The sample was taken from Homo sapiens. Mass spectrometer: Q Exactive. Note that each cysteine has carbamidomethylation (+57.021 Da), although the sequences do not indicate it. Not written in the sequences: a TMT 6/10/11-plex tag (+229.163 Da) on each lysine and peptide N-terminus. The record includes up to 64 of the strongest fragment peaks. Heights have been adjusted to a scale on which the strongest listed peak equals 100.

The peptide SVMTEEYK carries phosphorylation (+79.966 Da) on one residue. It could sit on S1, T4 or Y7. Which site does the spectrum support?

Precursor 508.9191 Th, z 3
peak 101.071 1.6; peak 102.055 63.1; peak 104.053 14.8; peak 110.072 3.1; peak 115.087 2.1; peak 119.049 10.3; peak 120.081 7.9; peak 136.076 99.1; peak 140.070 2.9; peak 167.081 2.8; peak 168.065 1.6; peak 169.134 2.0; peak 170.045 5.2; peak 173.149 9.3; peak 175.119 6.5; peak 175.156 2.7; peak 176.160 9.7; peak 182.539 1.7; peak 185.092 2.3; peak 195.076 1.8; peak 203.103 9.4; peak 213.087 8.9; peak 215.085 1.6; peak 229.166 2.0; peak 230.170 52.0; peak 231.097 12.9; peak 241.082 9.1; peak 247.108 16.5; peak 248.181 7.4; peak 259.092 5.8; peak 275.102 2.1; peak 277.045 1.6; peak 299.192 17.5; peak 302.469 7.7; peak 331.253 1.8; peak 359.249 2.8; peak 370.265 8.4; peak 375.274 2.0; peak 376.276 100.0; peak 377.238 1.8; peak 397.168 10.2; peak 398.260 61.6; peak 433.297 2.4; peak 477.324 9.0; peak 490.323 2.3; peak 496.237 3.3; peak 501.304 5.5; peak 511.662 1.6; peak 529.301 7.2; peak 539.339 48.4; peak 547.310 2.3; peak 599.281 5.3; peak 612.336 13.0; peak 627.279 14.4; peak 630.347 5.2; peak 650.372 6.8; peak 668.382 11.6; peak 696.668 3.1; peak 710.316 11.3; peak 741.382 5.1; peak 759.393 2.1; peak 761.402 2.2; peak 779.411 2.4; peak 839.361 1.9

The site that agrees with b1+ at 397.168, b2+ at 496.237 and b3+ at 627.279 is S1 and not T4. ion(s): y2+ at 539.339, b3+ at 627.279 and y3+ at 668.382 | fits: S1 | does not fit: Y7. S(ph)VMTEEYK, with S1 as the site.

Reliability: 99%
Peak labels:
ion	m/z
immonium E	102.06
immonium M	104.05
immonium Y	136.08
int. TE-CO	203.10
int. TE-H2O	213.09
cleaved tag	230.17
int. TE	231.10
int. EE-H2O	241.08
int. EE	259.09
y1-NH3+	359.25
y1+	376.28
b1+	397.17
b2-H3PO4+	398.26
b2+	496.24
b3-H3PO4+	529.30
y2+	539.34
a3+	599.28
b3+	627.28
b4-H3PO4+	630.35
y3-H2O+	650.37
y3+	668.38
b4-H2O+	710.32
b5-H3PO4+	759.39
y4-H2O+	779.41
b5-H2O+	839.36